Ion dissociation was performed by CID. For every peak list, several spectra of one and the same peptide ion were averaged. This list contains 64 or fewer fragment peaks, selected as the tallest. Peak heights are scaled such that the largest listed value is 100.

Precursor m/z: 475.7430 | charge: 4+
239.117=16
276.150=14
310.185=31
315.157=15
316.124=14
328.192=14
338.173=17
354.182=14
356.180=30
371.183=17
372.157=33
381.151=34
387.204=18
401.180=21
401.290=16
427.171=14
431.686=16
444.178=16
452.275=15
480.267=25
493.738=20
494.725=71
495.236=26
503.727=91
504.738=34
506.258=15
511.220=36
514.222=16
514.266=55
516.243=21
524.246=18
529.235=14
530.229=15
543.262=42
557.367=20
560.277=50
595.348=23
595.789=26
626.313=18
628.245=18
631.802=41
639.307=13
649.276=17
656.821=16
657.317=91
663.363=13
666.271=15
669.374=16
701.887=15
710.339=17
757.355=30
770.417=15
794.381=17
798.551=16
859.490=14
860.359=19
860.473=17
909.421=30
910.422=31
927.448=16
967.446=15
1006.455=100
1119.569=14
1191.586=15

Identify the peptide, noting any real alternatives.
QGAVWPAALPDHPFHEK
P(correct): 0.99

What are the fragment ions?
  276.150 y2
  560.277 y4
  657.317 y5
  794.381 y6
  909.421 y7
  1006.455 y8
  503.727 y8++
  1119.569 y9
  595.789 y10++
  356.180 b4
  639.307 b6
  710.339 b7
  543.262 y4-NH3
  494.725 y8-H2O++
  495.236 y8-NH3++
  239.117 b3-H2O
  338.173 b4-H2O
  524.246 b5-H2O
  328.192 a4
  511.220 int(PFHE)
  910.422 y7 isotope